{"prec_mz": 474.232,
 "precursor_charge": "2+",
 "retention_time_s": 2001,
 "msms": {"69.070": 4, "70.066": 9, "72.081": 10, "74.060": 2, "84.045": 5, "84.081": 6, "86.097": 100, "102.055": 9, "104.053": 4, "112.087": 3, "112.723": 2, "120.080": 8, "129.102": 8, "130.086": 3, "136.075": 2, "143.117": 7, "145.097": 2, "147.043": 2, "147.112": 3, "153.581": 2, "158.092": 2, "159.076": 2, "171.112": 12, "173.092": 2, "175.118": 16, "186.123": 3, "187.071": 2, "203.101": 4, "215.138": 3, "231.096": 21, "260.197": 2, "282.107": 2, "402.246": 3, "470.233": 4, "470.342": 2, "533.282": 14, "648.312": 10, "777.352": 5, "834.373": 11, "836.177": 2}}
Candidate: IGEN[+0.9840]MNIR, confident, 99%
Calculated monoisotopic mass: 946.4542 Da
Matched intensity: 66%
Bond coverage: 6 of 7
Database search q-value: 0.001
Observed mass: 946.449 Da
Order taken from the database: N6-I7
Fragment annotation:
* 86.097 = imm L/I
* 175.118 = y1
* 533.282 = y4
* 171.112 = b2
* 834.373 = y7
* 648.312 = y5
* 102.055 = imm E
* 143.117 = a2
* 84.045 = imm E-H2O
* 777.352 = y6
* 104.053 = imm M
* 112.087 = imm R-NH3
* 402.246 = y3
* 159.076 = int GE-CO
* 158.092 = y1-NH3
* 187.071 = int GE

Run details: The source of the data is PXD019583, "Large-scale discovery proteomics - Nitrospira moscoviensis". Organism(s): Nitrospira moscoviensis. Digest: trypsin. Measured on Q Exactive.